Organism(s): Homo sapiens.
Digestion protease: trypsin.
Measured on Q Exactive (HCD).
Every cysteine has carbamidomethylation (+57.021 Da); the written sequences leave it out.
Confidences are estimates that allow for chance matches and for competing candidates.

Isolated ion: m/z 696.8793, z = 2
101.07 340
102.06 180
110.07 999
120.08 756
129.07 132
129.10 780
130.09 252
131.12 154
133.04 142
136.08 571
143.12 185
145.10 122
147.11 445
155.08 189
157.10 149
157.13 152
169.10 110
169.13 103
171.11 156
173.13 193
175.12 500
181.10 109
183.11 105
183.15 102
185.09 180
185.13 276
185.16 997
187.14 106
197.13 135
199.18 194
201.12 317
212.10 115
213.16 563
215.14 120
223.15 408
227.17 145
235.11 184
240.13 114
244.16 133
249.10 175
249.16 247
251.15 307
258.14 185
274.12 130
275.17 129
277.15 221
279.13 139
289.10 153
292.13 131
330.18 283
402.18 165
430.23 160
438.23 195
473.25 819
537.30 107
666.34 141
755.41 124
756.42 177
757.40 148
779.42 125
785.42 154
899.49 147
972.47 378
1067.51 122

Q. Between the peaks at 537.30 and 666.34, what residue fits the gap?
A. Measured gap 129.04 versus residue mass 129.04: a match to glutamate (E).

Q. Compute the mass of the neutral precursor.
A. A neutral mass of 1391.744 Da follows from (m/z − 1.00728) × 2.

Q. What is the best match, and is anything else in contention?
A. VILCQLEVYQK, near certain, 99%

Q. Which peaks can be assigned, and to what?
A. 101.07 -> imm(Q), 102.06 -> imm(E), 129.10 -> y_1-H2O, 130.09 -> y_1-NH3, 133.04 -> imm(C(cam)), 136.08 -> imm(Y), 147.11 -> y_1, 185.16 -> a_2, 213.16 -> b_2, 258.14 -> y_2-NH3, 275.17 -> y_2, 402.18 -> internal-LCQ, 438.23 -> y_3, 537.30 -> y_4, 666.34 -> y_5, 779.42 -> y_6, 1067.51 -> y_8